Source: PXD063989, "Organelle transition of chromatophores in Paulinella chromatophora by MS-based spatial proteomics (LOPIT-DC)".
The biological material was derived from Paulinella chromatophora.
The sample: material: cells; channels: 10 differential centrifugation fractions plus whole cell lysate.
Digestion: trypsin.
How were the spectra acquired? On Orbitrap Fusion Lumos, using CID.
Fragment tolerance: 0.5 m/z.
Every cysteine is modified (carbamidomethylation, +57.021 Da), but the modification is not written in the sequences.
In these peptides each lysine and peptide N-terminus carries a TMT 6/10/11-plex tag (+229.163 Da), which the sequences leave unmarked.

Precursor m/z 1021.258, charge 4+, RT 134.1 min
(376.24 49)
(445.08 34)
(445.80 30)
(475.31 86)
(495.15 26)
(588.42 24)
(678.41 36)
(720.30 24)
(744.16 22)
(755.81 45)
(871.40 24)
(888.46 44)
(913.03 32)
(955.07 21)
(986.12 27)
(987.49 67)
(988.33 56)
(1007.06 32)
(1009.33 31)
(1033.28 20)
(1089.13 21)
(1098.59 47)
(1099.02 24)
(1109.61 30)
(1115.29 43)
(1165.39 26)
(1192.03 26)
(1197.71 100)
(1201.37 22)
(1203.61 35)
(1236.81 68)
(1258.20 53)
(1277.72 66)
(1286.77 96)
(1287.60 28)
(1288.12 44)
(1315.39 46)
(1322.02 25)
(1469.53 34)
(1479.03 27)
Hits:
  YGDLPLVSSDYAGTDESTIVDEALTMTM[Oxidation]GDTLVK (80%)
  YGDLPLVSSDYAGTDESTIVDEALTM[Oxidation]TMGDTLVK (10%)
Positional isomers that this scan does not fully resolve.
Protein: Glyceraldehyde-3-phosphate dehydrogenase (gap2, B1X4I9); Location: 280-313; Precursor neutral mass: 4081.003 Da
Assigned peaks (best match): 376.24 = y1; 475.31 = y2; 588.42 = y3; 678.41 = b4; 720.30 = b11++; 871.40 = b6-NH3; 888.46 = b6; 987.49 = b7; 1033.28 = y17-H2O++; 1098.59 = b19-H2O++; 1109.61 = y8; 1258.20 = y21++; 1286.77 = y22++; 1322.02 = y23++